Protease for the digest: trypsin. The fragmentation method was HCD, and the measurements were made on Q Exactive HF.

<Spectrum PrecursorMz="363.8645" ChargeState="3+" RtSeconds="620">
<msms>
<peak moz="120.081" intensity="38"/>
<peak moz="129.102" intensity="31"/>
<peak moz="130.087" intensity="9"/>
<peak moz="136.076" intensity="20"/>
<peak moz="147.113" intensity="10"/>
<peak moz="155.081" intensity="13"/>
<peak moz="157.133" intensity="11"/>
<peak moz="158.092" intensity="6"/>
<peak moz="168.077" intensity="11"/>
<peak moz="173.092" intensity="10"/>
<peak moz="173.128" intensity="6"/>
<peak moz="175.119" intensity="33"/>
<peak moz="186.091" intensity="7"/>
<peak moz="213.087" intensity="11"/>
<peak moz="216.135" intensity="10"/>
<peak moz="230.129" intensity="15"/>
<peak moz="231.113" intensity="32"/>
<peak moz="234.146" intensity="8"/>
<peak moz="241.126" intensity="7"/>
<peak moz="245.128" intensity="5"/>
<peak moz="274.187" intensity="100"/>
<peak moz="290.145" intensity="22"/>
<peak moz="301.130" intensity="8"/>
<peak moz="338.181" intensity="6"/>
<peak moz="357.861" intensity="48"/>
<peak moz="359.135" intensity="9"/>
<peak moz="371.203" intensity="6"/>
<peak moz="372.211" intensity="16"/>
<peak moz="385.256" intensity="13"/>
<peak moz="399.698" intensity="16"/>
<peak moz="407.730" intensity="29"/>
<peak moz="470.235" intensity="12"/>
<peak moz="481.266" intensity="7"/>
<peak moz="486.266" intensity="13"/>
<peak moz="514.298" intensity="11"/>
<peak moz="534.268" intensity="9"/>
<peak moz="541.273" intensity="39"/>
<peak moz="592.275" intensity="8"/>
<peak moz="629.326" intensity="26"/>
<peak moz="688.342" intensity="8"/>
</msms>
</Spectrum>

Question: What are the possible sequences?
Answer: QFATRPDVR
Confidence: high

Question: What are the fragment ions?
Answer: imm F 120.081 | int. AT-H2O 155.081 | y1-NH3 158.092 | int. AT 173.092 | y1 175.119 | int. PD 213.087 | y2 274.187 | precursor-H2O^3 357.861 | y3-H2O 371.203 | y6^2 372.211 | b7-H2O^2 399.698 | y7^2 407.730 | int. TRPD 470.235 | y8^2 481.266 | y4 486.266